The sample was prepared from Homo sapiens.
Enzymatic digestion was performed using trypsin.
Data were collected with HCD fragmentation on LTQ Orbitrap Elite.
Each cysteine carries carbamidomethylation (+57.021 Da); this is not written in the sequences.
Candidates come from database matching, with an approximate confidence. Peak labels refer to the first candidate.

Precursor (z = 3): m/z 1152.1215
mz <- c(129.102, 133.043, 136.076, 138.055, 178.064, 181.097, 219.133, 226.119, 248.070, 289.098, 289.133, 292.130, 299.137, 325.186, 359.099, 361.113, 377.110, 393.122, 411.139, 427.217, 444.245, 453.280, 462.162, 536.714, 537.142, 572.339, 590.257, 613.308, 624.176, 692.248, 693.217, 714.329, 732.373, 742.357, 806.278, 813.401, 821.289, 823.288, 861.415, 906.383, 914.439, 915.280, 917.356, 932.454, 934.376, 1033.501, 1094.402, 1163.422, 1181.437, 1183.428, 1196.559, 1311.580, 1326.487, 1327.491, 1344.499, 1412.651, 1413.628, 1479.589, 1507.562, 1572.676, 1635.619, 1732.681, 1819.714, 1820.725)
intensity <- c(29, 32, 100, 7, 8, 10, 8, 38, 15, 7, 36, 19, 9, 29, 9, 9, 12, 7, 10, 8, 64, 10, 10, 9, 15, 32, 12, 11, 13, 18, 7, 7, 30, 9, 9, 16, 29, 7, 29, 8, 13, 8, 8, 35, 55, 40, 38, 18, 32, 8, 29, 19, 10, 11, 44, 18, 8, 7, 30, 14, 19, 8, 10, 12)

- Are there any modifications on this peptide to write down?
  No modification to report.

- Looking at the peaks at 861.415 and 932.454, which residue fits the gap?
  They sit 71.039 apart, and that matches alanine (A) (residue mass 71.037).

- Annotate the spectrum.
  133.043,immonium C(cam)
136.076,immonium Y
219.133,y2+
226.119,int PQ
248.070,int CS
289.098,int CQ
289.133,b2+
292.130,int YQ
325.186,int PQV
359.099,int CTD-H2O
377.110,int CTD
427.217,y4-NH3+
444.245,y4+
453.280,int KPQV
462.162,int TAEC
537.142,int CCTD
572.339,y5+
692.248,b5+
732.373,y6+
821.289,b6+
861.415,y7+
906.383,a7+
914.439,y8-H2O+
917.356,b7-NH3+
932.454,y8+
934.376,b7+
1033.501,y9+
1094.402,b8+
1163.422,b9-H2O+
1181.437,b9+
1196.559,y10+
1311.580,y11+
1326.487,b10-H2O+
1327.491,b10-H2O+ M+1
1344.499,b10+
1507.562,b11+
1572.676,y13+
1635.619,b12+
1732.681,y14+
1819.714,y15+
1820.725,y15+ M+1

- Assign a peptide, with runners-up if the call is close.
  KCQCDELCSYYQSCCTDYTAECKPQVT
Match confidence: 0.99
Alternative assignments: -